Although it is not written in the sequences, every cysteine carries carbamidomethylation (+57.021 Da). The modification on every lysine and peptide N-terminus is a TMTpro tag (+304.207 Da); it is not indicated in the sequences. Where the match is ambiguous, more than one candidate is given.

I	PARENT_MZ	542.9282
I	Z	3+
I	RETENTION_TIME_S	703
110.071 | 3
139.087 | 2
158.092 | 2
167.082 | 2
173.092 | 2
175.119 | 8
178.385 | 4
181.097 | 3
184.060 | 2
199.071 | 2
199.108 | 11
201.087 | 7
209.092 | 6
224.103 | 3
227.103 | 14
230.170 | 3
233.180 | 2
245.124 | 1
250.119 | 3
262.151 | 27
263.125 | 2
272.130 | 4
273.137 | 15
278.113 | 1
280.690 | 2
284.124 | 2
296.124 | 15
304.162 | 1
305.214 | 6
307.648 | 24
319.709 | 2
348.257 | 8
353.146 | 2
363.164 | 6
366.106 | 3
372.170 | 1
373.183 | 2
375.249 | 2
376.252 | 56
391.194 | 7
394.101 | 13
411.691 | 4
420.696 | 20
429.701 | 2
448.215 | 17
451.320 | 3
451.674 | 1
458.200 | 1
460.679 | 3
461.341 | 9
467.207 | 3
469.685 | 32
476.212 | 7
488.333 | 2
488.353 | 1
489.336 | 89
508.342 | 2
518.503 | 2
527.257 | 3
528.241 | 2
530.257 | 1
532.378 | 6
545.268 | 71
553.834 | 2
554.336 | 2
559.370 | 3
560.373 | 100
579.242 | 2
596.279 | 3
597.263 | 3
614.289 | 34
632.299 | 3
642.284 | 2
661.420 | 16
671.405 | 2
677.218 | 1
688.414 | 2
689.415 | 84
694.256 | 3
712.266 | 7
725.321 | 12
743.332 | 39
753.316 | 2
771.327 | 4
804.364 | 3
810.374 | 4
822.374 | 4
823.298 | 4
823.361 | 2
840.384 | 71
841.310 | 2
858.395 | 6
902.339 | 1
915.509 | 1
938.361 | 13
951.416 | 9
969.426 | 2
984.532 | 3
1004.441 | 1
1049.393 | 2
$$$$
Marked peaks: y1 +R = 175.119, y2 +S = 262.151, y3 +E = 391.194, y4 +G = 448.215, y5 +P = 545.268, y5(2+) = 273.137, y6 +S(+79.97) = 712.266, y7 +E = 841.310, y8 +P = 938.361, y8(2+) = 469.685, b1 +A = 376.252, b2 +I = 489.336, b3 +A = 560.373, b4 +E = 689.415, b6 +PE = 915.509, y1-NH3 = 158.092, y2-NH3 = 245.124, y3-H2O = 373.183, y5-H2O = 527.257, y5-NH3 = 528.241, y6-H3PO4 = 614.289, y6-H2O = 694.256, y6-H3PO4(2+) = 307.648, y7-H3PO4 = 743.332, y7-H2O = 823.298, y7-H3PO4(2+) = 372.170, y8-H3PO4 = 840.384, y8-H3PO4(2+) = 420.696, y8-H2O(2+) = 460.679, y9-H3PO4 = 969.426, y9-H2O = 1049.393, b4-H2O = 671.405, b7-H3PO4 = 984.532, a1 = 348.257, a2 = 461.341, a3 = 532.378, a4 = 661.420, internal-AE-CO = 173.092, internal-EP-CO = 199.108, internal-AE = 201.087, internal-EP-H2O = 209.092, internal-EP = 227.103, internal-PGE = 284.124, internal-PES(+79.97) = 394.101, internal-PES(+79.97)PGE = 677.218, tag ion = 305.214
Best hit: AIAEPES(+79.97)PGESR
P(correct): 99%
Mods: phosphorylation on S7
Theoretical neutral mass: 1625.7623 Da
Intensity explained: 83%
Bond coverage: 11 of 11
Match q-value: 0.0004
Taxon: Mus musculus
Neutral mass: 1625.763 Da

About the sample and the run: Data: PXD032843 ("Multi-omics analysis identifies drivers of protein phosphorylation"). The sample was taken from Mus musculus. Sample details: strain: Collaborative Cross strains (mixed in multiplex); material: kidney; treatment: fasted 6 hours; extract: Fe-NTA phosphopeptide enrichment; multiplexed samples: male and female mice of 58 Collaborative Cross strains plus pooled reference. Proteins were subjected to digestion with trypsin. Tandem mass spectra were obtained by HCD.